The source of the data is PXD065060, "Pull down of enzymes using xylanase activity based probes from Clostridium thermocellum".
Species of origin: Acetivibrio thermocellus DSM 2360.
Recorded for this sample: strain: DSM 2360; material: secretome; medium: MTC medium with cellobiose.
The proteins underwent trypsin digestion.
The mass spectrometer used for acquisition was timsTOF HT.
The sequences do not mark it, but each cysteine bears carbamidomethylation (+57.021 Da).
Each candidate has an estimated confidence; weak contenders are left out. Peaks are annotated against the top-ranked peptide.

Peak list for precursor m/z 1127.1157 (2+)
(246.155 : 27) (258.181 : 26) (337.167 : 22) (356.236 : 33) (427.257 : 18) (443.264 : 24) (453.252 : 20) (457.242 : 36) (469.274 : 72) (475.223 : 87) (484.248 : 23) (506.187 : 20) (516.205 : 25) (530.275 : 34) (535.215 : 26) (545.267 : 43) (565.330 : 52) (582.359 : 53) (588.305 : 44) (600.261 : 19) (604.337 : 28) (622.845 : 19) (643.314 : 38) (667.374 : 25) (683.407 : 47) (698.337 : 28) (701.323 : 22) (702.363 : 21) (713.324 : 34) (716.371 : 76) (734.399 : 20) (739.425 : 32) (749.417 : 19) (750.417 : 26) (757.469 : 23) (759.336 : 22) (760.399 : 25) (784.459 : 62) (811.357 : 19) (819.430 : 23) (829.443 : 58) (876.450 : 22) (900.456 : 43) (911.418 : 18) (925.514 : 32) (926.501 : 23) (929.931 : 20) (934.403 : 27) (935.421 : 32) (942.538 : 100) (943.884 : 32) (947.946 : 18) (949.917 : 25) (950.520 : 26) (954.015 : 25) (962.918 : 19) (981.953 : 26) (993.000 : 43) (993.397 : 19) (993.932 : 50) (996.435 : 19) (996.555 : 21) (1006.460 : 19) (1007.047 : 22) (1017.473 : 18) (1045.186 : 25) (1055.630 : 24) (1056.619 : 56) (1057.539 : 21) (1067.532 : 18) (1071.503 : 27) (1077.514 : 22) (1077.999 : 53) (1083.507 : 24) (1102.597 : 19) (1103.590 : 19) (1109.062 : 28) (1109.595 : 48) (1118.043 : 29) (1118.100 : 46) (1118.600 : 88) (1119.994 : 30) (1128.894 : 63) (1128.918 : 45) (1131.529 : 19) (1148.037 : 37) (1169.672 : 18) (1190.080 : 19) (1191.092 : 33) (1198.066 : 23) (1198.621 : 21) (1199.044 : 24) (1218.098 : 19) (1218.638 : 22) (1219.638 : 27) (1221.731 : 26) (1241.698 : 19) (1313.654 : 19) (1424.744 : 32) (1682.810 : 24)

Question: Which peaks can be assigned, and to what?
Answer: y2 246.155; b4 469.274; y4 475.223; b5-NH3 565.330; b5 582.359; y5 588.305; b6 683.407; y6 716.371; b7 784.459; y7 829.443; y8-NH3 925.514; y8 942.538; y9 1055.630; b10-NH3 1067.532; prec-H2O^2 1118.100; prec-NH3^2 1118.600; y10 1169.672; b11 1198.621

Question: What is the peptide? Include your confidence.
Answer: QILNLTTDNANILLQIDNAR
Reliability: 0.99

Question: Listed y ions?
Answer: y2, y4, y5, y6, y7, y8, y9 and y10.

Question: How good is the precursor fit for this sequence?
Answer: A theoretical m/z of 1127.1135 puts the error at +1.9 ppm.